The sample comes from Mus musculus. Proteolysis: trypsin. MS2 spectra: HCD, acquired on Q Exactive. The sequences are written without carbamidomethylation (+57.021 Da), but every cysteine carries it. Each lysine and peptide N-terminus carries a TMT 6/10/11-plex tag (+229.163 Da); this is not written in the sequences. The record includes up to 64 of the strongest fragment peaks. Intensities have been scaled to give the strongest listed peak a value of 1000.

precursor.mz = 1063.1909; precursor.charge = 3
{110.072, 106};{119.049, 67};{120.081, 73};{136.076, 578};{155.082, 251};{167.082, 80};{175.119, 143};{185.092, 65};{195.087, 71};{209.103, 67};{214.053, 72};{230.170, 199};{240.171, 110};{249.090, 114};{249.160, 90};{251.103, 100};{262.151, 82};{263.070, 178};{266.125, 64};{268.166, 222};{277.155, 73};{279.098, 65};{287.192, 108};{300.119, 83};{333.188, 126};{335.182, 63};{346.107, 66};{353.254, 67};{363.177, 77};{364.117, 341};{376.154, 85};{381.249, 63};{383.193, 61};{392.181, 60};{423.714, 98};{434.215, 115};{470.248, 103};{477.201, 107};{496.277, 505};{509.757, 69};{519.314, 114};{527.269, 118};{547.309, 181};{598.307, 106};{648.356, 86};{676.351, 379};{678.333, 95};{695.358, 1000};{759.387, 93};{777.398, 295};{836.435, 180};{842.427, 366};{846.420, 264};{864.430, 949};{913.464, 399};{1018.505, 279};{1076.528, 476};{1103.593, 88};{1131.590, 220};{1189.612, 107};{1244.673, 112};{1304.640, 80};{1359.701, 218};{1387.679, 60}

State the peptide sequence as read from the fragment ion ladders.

The neutral mass calculated from the precursor m/z 1063.1909 and charge 3+ is 3186.551 Da.

Starting from water plus a proton (19.018), the y series reads from the C-terminus:
y1 175.119: +156.101 = R
y2 262.151: +87.032 = S
y3 333.188: +71.037 = A
y4 470.248: +137.060 = H
y5 527.269: +57.021 = G
y6 598.307: +71.038 = A
y7 695.358: +97.051 = P
y8 842.427: +147.069 = F
y9 913.464: +71.037 = A
y10 1076.528: +163.064 = Y
y11 1189.612: +113.084 = L/I
y12 1304.640: +115.028 = D
Step from the last y ion to MH+: 1882.92 = a gap (residues unknown)

Beginning at a proton (1.007), read the b ions from the N-terminus:
b1 287.192: +286.185 = G with the terminal +229.16
b3 547.309: +260.117 = a mass that would fit L/I + M(+15.99), or P + Y
b4 676.351: +129.042 = E
b5 777.398: +101.047 = T
b6 864.430: +87.032 = S
b8 1018.505: +154.075 = a mass that would fit G + P
b9 1131.590: +113.085 = L/I
b10 1244.673: +113.083 = L/I
b11 1359.701: +115.028 = D

Across the two ladders, b 1359.701 to the complement of y 1304.640: 524.22 = a gap (residues unknown)

Combined: G<gap 260.117>ETS<gap 154.075>LLD<gap 524.22>DLYAFPAGHASR. These steps give only the mass of each gap. L = Leu or Ile.

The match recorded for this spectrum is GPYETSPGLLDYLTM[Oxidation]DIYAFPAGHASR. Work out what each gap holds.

Gap 260.117 -> PY (260.116)
Gap 154.075 -> PG (154.074)
Gap 524.22 -> YLTM[Oxidation] (524.230)
Calculated mass 3186.553 Da; observed 3186.551 Da.

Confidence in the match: secure
Peak labels: {"y7": 695.36, "b6": 864.43, "imm Y": 136.08, "internal PGLLD": 496.28, "y10": 1076.53, "y9": 913.46, "b4": 676.35, "y8": 842.43, "internal TM[Oxidation]D": 364.12, "b5": 777.40, "b8": 1018.51, "b6-H2O": 846.42, "internal PG": 155.08, "internal PGL": 268.17, "b9": 1131.59, "b11": 1359.70, "tag ion": 230.17, "b3": 547.31, "a6": 836.44, "internal M[Oxidation]D": 263.07, "y1": 175.12, "y3": 333.19, "y5": 527.27, "internal PAGHA": 434.22, "internal TM[Oxidation]": 249.09, "a3": 519.31, "b10": 1244.67, "b1": 287.19, "internal LTM[Oxidation]D": 477.20, "y11": 1189.61, "imm H": 110.07, "y6": 598.31, "y4": 470.25, "internal DY-CO": 251.10, "y7-NH3": 678.33, "b5-H2O": 759.39, "internal YL-CO": 249.16, "a9": 1103.59, "a4": 648.36, "internal M[Oxidation]DI": 376.15, "y2": 262.15, "internal SP-H2O": 167.08, "y12": 1304.64, "internal PAGH": 363.18, "internal YL": 277.16, "imm F": 120.08, "internal GH": 195.09, "internal HA": 209.10, "internal TM[Oxidation]D-H2O": 346.11, "internal DY": 279.10, "internal SP": 185.09, "internal AGH": 266.13, "internal PGLL": 381.25, "internal LDY": 392.18, "y13-CH4SO": 1387.68}